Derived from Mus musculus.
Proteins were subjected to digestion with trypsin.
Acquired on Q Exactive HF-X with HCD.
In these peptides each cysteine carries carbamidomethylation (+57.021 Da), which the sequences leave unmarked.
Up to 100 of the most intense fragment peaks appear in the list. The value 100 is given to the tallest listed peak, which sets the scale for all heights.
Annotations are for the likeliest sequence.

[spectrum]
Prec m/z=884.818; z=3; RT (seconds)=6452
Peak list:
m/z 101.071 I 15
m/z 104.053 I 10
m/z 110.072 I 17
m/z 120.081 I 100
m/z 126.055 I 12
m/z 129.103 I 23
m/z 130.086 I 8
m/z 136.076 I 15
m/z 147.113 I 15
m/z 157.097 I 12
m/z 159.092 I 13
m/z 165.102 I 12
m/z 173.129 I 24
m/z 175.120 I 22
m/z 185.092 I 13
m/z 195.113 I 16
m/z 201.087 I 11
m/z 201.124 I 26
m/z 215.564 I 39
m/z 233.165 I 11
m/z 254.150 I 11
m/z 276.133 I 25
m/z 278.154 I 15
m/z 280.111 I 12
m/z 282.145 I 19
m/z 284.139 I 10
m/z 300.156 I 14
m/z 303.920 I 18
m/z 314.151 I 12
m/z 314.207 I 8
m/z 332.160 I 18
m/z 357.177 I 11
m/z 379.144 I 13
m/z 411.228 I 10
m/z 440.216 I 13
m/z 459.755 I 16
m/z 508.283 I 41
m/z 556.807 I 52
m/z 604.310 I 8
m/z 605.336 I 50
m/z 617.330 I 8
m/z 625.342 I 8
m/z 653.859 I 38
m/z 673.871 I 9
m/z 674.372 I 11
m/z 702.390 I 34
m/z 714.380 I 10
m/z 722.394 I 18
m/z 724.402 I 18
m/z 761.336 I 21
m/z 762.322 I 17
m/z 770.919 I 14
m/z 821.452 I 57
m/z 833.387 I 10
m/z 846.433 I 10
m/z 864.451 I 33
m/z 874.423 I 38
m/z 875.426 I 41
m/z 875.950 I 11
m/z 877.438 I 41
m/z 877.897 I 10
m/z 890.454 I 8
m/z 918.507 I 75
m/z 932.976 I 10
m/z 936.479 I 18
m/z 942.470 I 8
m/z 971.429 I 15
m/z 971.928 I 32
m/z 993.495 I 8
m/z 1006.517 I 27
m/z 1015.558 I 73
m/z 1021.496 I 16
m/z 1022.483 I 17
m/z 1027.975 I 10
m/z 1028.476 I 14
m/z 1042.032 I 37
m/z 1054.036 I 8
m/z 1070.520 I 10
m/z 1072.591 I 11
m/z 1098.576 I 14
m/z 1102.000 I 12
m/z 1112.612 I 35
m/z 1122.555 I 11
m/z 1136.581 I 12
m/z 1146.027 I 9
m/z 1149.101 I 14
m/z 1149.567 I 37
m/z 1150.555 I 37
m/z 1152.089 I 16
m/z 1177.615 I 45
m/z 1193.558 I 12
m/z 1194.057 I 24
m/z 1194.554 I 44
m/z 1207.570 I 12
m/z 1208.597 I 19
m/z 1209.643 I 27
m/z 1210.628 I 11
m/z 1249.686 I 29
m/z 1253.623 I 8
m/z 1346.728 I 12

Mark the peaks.
147.113 -> y1 +K, 724.402 -> y7, 821.452 -> y8 +P, 411.228 -> y8^2+, 918.507 -> y9 +P, 459.755 -> y9^2+, 1015.558 -> y10 +P, 508.283 -> y10^2+, 1112.612 -> y11 +P, 556.807 -> y11^2+, 605.336 -> y12^2+ +P, 653.859 -> y13^2+ +P, 702.390 -> y14^2+ +P, 201.124 -> b2 +SL, 314.207 -> b3 +I, 1136.581 -> b10, 1249.686 -> b11 +L, 625.342 -> b11^2+, 1346.728 -> b12 +P, 673.871 -> b12^2+, 722.394 -> b13^2+ +P, 770.919 -> b14^2+ +P, 129.103 -> y1-H2O, 130.086 -> y1-NH3, 157.097 -> y3-H2O^2+, 173.129 -> a2, 101.071 -> Q immonium, 110.072 -> H immonium, 674.372 -> b12^2+ M+1

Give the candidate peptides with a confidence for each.
- SLISDLEQLHLPPPPPPPPPQAPSK (confidence 99%)
Likely also present: FRCPEALFQPSFLGMESCGIHETTFNSIMK (4+, m/z 884.41): 278.154 -> y2, 761.336 -> b6, 874.423 -> b7, 1021.496 -> b8, 1070.520 -> y9, 1207.570 -> y10